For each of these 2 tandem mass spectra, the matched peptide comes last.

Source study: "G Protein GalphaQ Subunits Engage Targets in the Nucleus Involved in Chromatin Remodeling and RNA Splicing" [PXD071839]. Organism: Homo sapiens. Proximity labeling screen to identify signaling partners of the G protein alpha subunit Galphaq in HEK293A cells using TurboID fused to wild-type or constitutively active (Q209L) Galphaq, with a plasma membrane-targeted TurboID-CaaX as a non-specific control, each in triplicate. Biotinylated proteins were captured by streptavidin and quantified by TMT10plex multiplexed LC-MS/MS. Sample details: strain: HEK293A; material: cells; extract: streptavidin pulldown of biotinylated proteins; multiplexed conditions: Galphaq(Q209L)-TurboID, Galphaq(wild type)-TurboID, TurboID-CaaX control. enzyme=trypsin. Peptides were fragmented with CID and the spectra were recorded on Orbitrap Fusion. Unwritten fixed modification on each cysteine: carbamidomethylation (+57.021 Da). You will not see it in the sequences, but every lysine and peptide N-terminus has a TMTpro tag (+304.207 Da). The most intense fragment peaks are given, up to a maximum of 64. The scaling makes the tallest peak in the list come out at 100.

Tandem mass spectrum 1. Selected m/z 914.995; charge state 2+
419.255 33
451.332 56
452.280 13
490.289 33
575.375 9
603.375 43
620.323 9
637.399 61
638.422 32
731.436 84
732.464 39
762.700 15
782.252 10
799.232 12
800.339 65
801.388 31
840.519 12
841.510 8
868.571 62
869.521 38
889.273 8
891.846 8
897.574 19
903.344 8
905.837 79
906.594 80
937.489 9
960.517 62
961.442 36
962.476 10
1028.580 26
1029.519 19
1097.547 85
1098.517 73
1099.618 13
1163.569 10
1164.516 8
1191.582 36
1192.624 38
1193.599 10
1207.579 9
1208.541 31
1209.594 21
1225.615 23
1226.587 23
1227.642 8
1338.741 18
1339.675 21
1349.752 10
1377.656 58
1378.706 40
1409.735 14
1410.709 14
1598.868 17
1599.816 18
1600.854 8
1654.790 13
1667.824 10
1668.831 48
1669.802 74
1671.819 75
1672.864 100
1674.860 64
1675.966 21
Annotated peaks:
y1	451.332
y2	637.399
y4	960.517
y5	1097.547
y6	1225.615
y8	1409.735
b1	419.255
b2	490.289
b3	603.375
b4	731.436
b7	1191.582
b8	1377.656
a3	575.375
Call: NALQHCYWK picked at isotope +1
Match confidence: very strong, 99%
Other candidates: -

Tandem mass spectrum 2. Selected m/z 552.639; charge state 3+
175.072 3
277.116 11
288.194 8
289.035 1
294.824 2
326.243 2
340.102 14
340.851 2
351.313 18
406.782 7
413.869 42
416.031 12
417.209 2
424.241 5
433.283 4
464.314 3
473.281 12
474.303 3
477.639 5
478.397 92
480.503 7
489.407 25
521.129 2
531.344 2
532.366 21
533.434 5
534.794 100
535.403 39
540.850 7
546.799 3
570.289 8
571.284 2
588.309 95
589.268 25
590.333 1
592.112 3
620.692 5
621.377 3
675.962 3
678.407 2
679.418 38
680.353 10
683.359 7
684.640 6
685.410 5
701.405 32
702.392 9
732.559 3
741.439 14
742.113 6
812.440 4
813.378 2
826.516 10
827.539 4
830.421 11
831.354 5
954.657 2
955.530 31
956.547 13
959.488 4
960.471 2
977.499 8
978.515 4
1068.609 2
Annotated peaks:
y2	288.194
y4	473.281
y5	588.309
y6	701.405
y7	830.421
y8	977.499
b1	433.283
b3	679.418
b5	955.530
b6	1068.609
y5-17	571.284
y7-18	812.440
y7-17	813.378
y8-18	959.488
y8-17	960.471
b5 13C	956.547
y8 13C	978.515
Call: QVFFELN(+0.98)GQLR
Match confidence: very strong, 98%
Other candidates: -